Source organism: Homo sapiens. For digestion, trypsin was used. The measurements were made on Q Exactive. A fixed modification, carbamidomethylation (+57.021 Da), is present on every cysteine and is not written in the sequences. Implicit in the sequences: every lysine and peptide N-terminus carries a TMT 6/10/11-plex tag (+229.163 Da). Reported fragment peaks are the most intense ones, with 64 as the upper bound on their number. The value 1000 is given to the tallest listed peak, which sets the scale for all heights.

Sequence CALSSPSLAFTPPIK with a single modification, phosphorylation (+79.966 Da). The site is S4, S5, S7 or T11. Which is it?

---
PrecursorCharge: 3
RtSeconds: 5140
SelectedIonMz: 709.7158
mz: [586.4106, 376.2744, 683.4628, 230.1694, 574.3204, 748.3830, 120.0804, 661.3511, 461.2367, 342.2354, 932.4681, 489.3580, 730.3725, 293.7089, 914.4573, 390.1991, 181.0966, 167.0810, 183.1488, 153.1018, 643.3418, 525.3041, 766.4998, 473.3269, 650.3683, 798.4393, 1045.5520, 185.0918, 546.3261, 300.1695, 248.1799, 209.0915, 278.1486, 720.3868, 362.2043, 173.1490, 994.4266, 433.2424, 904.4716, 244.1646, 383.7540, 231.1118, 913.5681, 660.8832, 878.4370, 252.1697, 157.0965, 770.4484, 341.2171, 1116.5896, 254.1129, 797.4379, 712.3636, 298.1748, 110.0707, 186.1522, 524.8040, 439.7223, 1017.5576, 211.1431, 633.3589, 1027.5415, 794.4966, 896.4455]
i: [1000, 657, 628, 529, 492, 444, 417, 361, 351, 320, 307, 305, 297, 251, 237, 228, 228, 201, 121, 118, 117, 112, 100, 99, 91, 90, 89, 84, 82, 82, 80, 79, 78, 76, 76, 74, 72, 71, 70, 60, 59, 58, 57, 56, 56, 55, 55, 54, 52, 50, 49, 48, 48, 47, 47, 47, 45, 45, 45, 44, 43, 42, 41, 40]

The site is T11: CALSSPSLAFT(ph)PPIK. Localization to T11 is in line with b7+ at 932.4681, b8+ at 1045.5520 and b9+ at 1116.5896; localization to S7 is not. ion(s): b5+ at 748.3830, b7+ at 932.4681 and b8+ at 1045.5520 | fits: T11 | does not fit: S5. When tested against b4+ at 661.3511, b5+ at 748.3830 and b7+ at 932.4681, the placement at T11 holds and the placement at S4 does not.

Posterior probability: 0.99
Interpreted peaks: 120.0804 (immonium F); 157.0965 (internal-SP-CO); 167.0810 (internal-SP-H2O); 183.1488 (internal-PI-CO); 185.0918 (internal-SP); 211.1431 (internal-PI); 230.1694 (whole tag); 293.7089 (y3++); 298.1748 (internal-PSL); 342.2354 (y4++); 362.2043 (a1+); 376.2744 (y1+); 383.7540 (y5-H3PO4++); 390.1991 (b1+); 433.2424 (a2+); 461.2367 (b2+); 489.3580 (y2+); 546.3261 (a3+); 574.3204 (b3+); 586.4106 (y3+); 633.3589 (a4+); 643.3418 (b4-H2O+); 661.3511 (b4+); 683.4628 (y4+); 720.3868 (a5+); 730.3725 (b5-H2O+); 748.3830 (b5+); 766.4998 (y5-H3PO4+); 904.4716 (a7+); 913.5681 (y6-H3PO4+); 914.4573 (b7-H2O+); 932.4681 (b7+); 1017.5576 (a8+); 1027.5415 (b8-H2O+); 1045.5520 (b8+); 1116.5896 (b9+)